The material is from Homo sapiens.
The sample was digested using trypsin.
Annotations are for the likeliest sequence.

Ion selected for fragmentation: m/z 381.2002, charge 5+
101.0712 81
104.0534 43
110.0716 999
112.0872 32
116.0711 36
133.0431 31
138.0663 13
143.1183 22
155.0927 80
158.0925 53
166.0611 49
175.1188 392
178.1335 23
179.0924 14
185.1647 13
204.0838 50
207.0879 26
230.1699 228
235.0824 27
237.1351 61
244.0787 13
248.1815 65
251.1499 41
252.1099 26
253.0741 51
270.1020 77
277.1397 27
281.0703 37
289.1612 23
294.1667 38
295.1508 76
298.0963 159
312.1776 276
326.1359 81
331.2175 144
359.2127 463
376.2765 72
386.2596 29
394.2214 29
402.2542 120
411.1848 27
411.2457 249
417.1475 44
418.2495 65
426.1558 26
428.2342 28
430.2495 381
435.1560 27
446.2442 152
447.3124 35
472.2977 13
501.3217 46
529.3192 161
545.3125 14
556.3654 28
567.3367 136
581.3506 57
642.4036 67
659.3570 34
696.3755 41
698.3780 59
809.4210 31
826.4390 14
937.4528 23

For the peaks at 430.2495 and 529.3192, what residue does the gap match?
The peaks are 99.0697 apart, matching valine (V) with residue mass 99.0684.

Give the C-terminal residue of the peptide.
R = arginine.

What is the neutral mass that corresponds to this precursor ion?
A neutral mass of 1900.965 Da follows from (m/z − 1.00728) × 5.

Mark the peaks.
101.0712 (imm. Q), 104.0534 (imm. M), 110.0716 (imm. H), 112.0872 (imm. R-NH3), 133.0431 (imm. C(cam)), 158.0925 (y1-NH3), 175.1188 (y1), 230.1699 (tag ion), 237.1351 (internal-VH), 251.1499 (internal-LH), 270.1020 (internal-HC(cam)-CO), 294.1667 (y2-H2O), 295.1508 (y2-NH3), 298.0963 (internal-HC(cam)), 312.1776 (y2), 331.2175 (a1), 359.2127 (b1), 394.2214 (y3-NH3), 402.2542 (a2), 411.2457 (y3), 426.1558 (internal-C(cam)HQ), 430.2495 (b2), 435.1560 (internal-HC(cam)H), 501.3217 (a3), 529.3192 (b3), 567.3367 (y5), 642.4036 (b4), 698.3780 (y6), 826.4390 (y7)

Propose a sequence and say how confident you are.
(tmt)-EAVLHC(cam)HQMGVVHR (confidence 0.99)

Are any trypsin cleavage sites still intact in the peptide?
No missed cleavages.

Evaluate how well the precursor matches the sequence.
Calc. m/z 381.2016, error -3.6 ppm.

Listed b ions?
b1, b2, b3 and b4.

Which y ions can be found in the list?
y1, y2, y3, y5, y6 and y7.